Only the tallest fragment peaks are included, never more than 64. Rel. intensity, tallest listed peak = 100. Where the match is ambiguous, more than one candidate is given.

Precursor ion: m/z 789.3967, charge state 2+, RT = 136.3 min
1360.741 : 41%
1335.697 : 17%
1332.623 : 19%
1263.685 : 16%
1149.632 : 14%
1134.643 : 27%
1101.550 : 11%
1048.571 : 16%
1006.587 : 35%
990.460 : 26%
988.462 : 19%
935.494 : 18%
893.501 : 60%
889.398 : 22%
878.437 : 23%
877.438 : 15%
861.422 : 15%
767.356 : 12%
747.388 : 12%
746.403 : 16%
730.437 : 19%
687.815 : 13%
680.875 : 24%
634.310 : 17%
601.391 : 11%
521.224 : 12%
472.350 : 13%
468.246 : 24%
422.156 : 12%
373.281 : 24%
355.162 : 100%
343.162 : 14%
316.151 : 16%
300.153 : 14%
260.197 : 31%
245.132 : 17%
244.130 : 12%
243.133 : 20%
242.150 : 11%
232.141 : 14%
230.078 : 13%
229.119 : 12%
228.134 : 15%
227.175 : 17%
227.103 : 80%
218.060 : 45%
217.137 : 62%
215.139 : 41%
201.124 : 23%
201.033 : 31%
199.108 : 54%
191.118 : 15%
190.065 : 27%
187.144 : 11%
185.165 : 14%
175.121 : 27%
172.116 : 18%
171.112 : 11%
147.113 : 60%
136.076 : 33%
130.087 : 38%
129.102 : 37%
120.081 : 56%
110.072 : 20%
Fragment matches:
- y1 +K, 147.113
- y2 +L, 260.197
- y3 +L, 373.281
- y4 +V, 472.350
- y5 +E, 601.391
- y6 +E, 730.437
- y7 +Y, 893.501
- y8 +I, 1006.587
- y9 +Q, 1134.643
- y10 +E, 1263.685
- y11 +P, 1360.741
- y11++, 680.875
- b2 +GC[+57.0215], 218.060
- y1-H2O, 129.102
- y1-NH3, 130.087
- a2, 190.065
- PEQ internal, 355.162
- YEE internal, 422.156
- PEQI internal, 468.246
- YEEV internal, 521.224
- Imm-Y, 136.076
Potential peptides:
- GC[+57.0215]PEQIYEEVLLK (confidence 99%)
Modifications: carbamidomethylation on C2
Calculated mass: 1576.7807 Da
Precursor error: -1.2 ppm
Intensity explained: 43%
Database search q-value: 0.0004
Organism: Caenorhabditis elegans
Residues the ladder does not order: G1-C2

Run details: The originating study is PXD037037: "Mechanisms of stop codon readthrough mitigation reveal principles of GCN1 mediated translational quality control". The study covers Caenorhabditis elegans and Homo sapiens. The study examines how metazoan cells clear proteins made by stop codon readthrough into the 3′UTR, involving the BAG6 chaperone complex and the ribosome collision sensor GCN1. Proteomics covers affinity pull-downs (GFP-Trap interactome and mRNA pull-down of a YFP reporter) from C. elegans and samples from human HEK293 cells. enzyme=trypsin. Data were collected with HCD fragmentation on Q Exactive HF.